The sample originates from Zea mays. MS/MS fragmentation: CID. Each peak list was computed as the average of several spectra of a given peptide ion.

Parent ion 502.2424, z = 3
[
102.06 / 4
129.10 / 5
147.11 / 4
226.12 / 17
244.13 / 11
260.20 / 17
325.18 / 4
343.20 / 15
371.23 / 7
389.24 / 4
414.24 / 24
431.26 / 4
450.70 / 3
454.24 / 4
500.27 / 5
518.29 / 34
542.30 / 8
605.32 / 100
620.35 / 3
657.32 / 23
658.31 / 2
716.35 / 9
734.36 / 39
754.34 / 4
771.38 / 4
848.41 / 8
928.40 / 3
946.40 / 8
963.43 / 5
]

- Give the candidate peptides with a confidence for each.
  DKVAQDNESEELK
Estimated probability: 0.99
Runners-up: none

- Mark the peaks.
  605.32 [y5]; 734.36 [y6]; 518.29 [y4]; 414.24 [b4]; 657.32 [b6]; 226.12 [b2-H2O]; 260.20 [y2]; 343.20 [b3]; 244.13 [b2]; 716.35 [y6-H2O]; 946.40 [y8-NH3]; 848.41 [y7]; 542.30 [b5]; 371.23 [y3-H2O]; 500.27 [y4-H2O]; 129.10 [y1-H2O]; 963.43 [y8]; 754.34 [b7-NH3]; 147.11 [y1]; 102.06 [Imm-E]; 389.24 [y3]; 325.18 [b3-H2O]; 771.38 [b7]; 450.70 [b8++]

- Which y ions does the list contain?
  y1, y2, y3, y4, y5, y6, y7 and y8.

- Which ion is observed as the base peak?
  You are looking at y5 at m/z 605.32, which corresponds to the last 5 residues (SEELK), charge 1+.

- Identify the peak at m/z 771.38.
  That's b7 at m/z 771.38, in other words the first 7 residues (DKVAQDN), charge 1+.

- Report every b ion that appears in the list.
  b2, b3, b4, b5, b6, b7 and b8.